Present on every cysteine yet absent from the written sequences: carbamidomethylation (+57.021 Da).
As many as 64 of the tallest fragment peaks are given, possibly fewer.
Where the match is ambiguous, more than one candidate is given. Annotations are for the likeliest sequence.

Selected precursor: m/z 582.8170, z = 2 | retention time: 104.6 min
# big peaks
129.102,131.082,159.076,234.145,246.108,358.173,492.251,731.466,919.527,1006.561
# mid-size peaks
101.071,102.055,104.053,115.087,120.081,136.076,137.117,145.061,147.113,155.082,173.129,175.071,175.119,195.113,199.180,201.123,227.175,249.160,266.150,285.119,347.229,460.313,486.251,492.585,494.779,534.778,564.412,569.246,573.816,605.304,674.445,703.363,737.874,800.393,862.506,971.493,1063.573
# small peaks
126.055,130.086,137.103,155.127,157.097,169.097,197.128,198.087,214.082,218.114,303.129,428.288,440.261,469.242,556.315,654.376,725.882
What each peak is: 147.113 (y1 +K), 234.145 (y2 +S), 347.229 (y3 +L), 460.313 (y4 +L), 674.445 (y6 +TL), 731.466 (y7 +G), 862.506 (y8 +M), 919.527 (y9 +G), 1006.561 (y10 +S), 1063.573 (y11 +G), 159.076 (b2 +TG), 246.108 (b3 +S), 303.129 (b4 +G), 129.102 (y1-H2O), 130.086 (y1-NH3), 494.779 (y10-H2O²⁺), 285.119 (b4-H2O), 800.393 (b9-H2O), 131.082 (a2), 218.114 (a3), 573.816 (prec-H2O²⁺), 145.061 (internal-GS), 173.129 (internal-LS-CO), 199.180 (internal-LL-CO), 201.123 (internal-LS), 227.175 (internal-LL), 104.053 (M immonium)
Peptide: TGSGMGTLLLSK, about even; TGSGMGTLLISK, about even
These differ only by I and L, which have the same mass.
Measured neutral mass: 1163.619 Da

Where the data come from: The sample analysed here came from Homo sapiens. Sample details: material: cells; strain: 143B.TK- and its rho0 derivative (mixed); method: SILAC labelling, Q Exactive; silac mix: rho0 cells versus parental 143B.TK- cells. Fragmentation by HCD.